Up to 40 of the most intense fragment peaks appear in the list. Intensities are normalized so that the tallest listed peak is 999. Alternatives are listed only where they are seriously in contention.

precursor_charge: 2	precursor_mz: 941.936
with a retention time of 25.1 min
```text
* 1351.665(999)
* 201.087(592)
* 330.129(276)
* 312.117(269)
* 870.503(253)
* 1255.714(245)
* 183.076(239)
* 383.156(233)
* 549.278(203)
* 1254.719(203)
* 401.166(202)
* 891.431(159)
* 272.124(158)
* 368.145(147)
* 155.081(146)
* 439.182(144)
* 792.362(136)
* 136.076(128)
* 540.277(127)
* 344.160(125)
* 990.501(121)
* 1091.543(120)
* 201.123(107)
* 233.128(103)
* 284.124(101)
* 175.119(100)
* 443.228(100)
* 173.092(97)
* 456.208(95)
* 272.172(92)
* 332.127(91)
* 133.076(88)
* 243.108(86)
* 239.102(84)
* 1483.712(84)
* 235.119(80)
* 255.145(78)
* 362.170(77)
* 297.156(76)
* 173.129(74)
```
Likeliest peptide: EAEAMPYTVVNEGGYPR 99%
PTMs: none
Formula: C82H123N21O28S
Matched intensity: 68%
Neutral mass: 1881.857 Da
Peak labels:
```text
* 1351.665(999) y12
* 201.087(592) b2
* 330.129(276) b3
* 312.117(269) b3-H2O
* 870.503(253) ?
* 1255.714(245) ?
* 183.076(239) b2-H2O
* 383.156(233) b4-H2O
* 549.278(203) y5
* 1254.719(203) ?
* 401.166(202) b4
* 891.431(159) y8
* 272.124(158) int. AEA
* 368.145(147) ?
* 155.081(146) ?
* 439.182(144) ?
* 792.362(136) y7
* 136.076(128) Y immonium
* 540.277(127) ?
* 344.160(125) int. PYT-H2O
* 990.501(121) y9
* 1091.543(120) y10
* 201.123(107) int. TV
* 233.128(103) ?
* 284.124(101) ?
* 175.119(100) y1
* 443.228(100) ?
* 173.092(97) a2
* 456.208(95) ?
* 272.172(92) y2
* 332.127(91) int. EAM
* 133.076(88) ?
* 243.108(86) ?
* 239.102(84) ?
* 1483.712(84) ?
* 235.119(80) ?
* 255.145(78) y2-NH3
* 362.170(77) int. PYT
* 297.156(76) ?
* 173.129(74) int. TV-CO
```

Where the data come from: Proteins were cut into peptides with trypsin. The fragmentation method was HCD, and the measurements were made on Q Exactive.